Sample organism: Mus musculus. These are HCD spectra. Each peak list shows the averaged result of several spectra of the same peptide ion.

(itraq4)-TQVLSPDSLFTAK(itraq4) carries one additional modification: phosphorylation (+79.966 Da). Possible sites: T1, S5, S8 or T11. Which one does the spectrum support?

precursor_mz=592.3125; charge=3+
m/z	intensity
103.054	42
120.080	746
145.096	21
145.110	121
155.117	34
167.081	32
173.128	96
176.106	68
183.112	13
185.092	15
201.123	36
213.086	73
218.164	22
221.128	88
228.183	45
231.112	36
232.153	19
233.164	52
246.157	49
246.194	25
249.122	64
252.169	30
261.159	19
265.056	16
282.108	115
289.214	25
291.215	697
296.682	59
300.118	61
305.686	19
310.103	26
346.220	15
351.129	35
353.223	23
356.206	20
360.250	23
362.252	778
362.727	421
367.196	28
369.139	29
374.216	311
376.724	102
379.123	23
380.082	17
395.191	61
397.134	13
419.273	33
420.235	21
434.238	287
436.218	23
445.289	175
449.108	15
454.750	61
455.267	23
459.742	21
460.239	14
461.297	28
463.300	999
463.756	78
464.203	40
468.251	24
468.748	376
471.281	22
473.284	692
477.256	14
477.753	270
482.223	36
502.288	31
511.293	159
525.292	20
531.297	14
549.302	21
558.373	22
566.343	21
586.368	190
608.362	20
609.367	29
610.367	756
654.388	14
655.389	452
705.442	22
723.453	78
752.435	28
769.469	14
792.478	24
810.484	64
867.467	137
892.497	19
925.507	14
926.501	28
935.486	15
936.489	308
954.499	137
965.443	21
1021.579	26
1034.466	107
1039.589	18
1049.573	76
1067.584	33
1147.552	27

Localization to S5 is in line with y6 at 810.484, y7 at 925.507 and b7 at 965.443; localization to S8 is not. With the modification on S5 there is a fit to b2 at 374.216, b3 at 473.284 and b4 at 586.368; with it on T1 there is not. The ions y3 at 463.300, y4 at 610.367 and y5 at 723.453 fit S5 and not T11. The modification is located at S5, i.e. (itraq4)-TQVLS(ph)PDSLFTAK(itraq4).

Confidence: almost certain
Ion assignments: 463.300 [y3]; 362.252 [y2]; 610.367 [y4]; 120.080 [imm. F]; 291.215 [y1]; 473.284 [b3]; 655.389 [b5-H3PO4]; 374.216 [b2]; 586.368 [b4]; 445.289 [a3]; 867.467 [b7-H3PO4]; 954.499 [b8-H3PO4]; 145.110 [tag ion]; 282.108 [int. PDS-H2O]; 1034.466 [b8-H2O]; 173.128 [int. SL-CO]; 221.128 [int. FT-CO]; 723.453 [y5]; 213.086 [int. PD]; 249.122 [int. FT]; 810.484 [y6]; 454.750 [y7-NH3^2+]; 300.118 [int. PDS]; 296.682 [y4-H2O^2+]; 233.164 [int. LF-CO]; 246.157 [b1]; 201.123 [int. SL]; 231.112 [int. FT-H2O]; 1067.584 [b9-H3PO4]; 752.435 [b6-H3PO4]; 1147.552 [b9-H2O]; 792.478 [y6-H2O]; 353.223 [y5-H2O^2+]; 705.442 [y5-H2O]; 558.373 [a4]; 218.164 [a1]; 965.443 [b7]; 356.206 [b2-H2O]; 261.159 [int. LF]; 232.153 [y3^2+]; 305.686 [y4^2+]; 380.082 [int. S(ph)PD]; 265.056 [int. S(ph)P]; 346.220 [a2]; 185.092 [int. PD-CO]; 925.507 [y7]; 183.112 [int. SL-H2O]